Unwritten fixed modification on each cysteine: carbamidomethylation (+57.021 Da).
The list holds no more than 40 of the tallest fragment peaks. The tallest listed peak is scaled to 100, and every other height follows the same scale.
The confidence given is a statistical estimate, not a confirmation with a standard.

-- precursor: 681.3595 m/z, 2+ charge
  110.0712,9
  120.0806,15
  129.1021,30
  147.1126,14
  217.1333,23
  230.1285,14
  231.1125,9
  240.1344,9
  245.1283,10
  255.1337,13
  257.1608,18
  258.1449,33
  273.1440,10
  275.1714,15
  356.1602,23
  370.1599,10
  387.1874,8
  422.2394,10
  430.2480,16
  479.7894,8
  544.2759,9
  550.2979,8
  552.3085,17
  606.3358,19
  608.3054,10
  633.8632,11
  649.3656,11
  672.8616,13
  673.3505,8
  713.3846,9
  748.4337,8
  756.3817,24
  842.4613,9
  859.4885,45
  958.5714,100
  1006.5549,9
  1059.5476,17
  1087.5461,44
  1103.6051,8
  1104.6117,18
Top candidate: [Gln->pyro-Glu]-QFPFPRPPHQK, near certain
Formula: C66H92N18O14 | Theoretical neutral mass: 1360.7040 Da | Mass error: +0.3 ppm | Explained intensity: 63% | Cleavages seen: 6 of 10 | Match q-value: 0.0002 | Order taken from the database: Q1-F2, P5-R6, P7-H9
Interpreted peaks:
mz,ion
110.0712,H immonium
120.0806,F immonium
129.1021,y1-H2O
147.1126,y1
217.1333,FP-CO internal
231.1125,a2
245.1283,FP internal
257.1608,y2-H2O
258.1449,y2-NH3
275.1714,y2
356.1602,b3
430.2480,y7²⁺
544.2759,b9²⁺
552.3085,y9²⁺
606.3358,y5
608.3054,b10²⁺
713.3846,PRPPHQ internal
756.3817,b6
842.4613,y7-NH3
859.4885,y7
1006.5549,y8
1059.5476,a9
1087.5461,b9
1103.6051,y9

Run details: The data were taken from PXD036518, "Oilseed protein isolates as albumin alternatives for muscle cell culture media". The digest was prepared with trypsin. Fragmentation was carried out by HCD, with Orbitrap Exploris 480 as the instrument.